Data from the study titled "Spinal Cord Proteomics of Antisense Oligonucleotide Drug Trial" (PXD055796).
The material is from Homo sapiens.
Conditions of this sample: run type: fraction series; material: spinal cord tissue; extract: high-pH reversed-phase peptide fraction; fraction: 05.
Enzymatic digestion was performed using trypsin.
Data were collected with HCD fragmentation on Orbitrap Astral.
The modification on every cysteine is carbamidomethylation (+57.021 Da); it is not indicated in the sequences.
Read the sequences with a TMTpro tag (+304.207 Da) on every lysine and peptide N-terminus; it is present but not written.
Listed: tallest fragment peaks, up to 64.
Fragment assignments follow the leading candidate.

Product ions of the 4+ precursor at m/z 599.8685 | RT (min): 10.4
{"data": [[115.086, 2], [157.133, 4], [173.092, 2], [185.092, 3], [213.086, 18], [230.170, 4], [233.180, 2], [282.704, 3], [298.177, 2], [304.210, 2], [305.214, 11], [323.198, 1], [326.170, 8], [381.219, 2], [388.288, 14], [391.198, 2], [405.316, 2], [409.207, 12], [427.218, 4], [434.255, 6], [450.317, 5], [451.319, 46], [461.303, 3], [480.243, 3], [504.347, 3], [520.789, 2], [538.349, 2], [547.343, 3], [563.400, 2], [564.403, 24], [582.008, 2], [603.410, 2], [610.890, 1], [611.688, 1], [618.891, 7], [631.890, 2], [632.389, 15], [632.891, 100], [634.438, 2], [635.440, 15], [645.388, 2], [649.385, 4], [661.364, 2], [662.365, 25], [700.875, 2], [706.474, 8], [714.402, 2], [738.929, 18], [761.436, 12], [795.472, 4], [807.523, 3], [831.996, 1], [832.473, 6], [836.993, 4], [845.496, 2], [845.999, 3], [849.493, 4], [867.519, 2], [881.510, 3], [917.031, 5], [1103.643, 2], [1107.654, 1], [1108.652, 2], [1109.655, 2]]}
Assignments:
451.319 y1
564.403 y2
282.704 y2++
635.440 y3
706.474 y4
807.523 y5
434.255 b1
547.343 b2
662.365 b3
761.436 b4
832.473 b5
632.891 b6++
738.929 b8++
795.472 b9++
845.999 b10++
881.510 b11++
917.031 b12++
836.993 b10-H2O++
173.092 int TA
185.092 int PD-CO
213.086 int PD
326.170 int PDL
427.218 int PDLT
504.347 int AK
603.410 int VAK
645.388 int KPD
305.214 tag ion
Top hit: ELDVAKPDLTAALK [99%]
Mods: only the fixed ones | Molecular formula: C90[13C]21H189N19[15N]6O31 | Monoisotopic mass: 2395.4508 Da | Matched intensity: 74% | Bond coverage: 12 of 13 | Protein: Glial fibrillary acidic protein (GFAP, P14136) | Protein positions: 223-236 | Peptide ends: one end was not made by the enzyme | Order taken from the database: P7-D8